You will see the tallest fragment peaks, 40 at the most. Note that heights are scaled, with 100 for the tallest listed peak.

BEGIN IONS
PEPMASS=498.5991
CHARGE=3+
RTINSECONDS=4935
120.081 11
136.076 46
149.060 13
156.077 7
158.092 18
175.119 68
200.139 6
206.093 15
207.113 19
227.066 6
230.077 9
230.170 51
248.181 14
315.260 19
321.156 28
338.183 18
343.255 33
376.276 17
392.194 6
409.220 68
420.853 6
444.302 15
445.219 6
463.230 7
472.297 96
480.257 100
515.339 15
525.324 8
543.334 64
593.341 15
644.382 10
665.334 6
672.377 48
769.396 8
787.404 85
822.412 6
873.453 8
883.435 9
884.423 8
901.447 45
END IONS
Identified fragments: 175.119 = y1 +R, 338.183 = y2 +Y, 409.220 = y3 +A, 480.257 = y4 +A, 593.341 = y5 +L, 822.412 = y7 +N[+0.9840]N, 343.255 = b1 +[+229.1629]-L, 472.297 = b2 +E, 543.334 = b3 +A, 672.377 = b4 +E, 787.404 = b5 +N[+0.9840], 901.447 = b6 +N, 158.092 = y1-NH3, 321.156 = y2-NH3, 392.194 = y3-NH3, 463.230 = y4-NH3, 525.324 = b3-H2O, 769.396 = b5-H2O, 883.435 = b6-H2O, 884.423 = b6-NH3, 315.260 = a1, 444.302 = a2, 515.339 = a3, 644.382 = a4, 873.453 = a6, 230.077 = internal N[+0.9840]N, 136.076 = imm Y, 230.170 = whole tag
Potential peptides:
1) [+229.1629]-LEAEN[+0.9840]NLAAYR (confidence 0.85)
2) [+229.1629]-LEAENN[+0.9840]LAAYR (confidence 0.15)
The fragments leave the site open.
Formula: C62[13C]4H105N16[15N]O22
Mass error: +2.0 ppm
Matched intensity: 88%
Cleavages seen: 10 of 10
Protein's organism: Mus musculus
Measured neutral mass: 1492.775 Da
Order taken from the database: none

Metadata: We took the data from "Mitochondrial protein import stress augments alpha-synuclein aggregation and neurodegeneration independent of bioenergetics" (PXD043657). The origin of the sample is Mus musculus. Experimental condition: material: spinal cord, Triton X-100 insoluble fraction; extract: 0.5% Triton X-100 insoluble fraction. Digest: trypsin. Spectra from Orbitrap Fusion Lumos.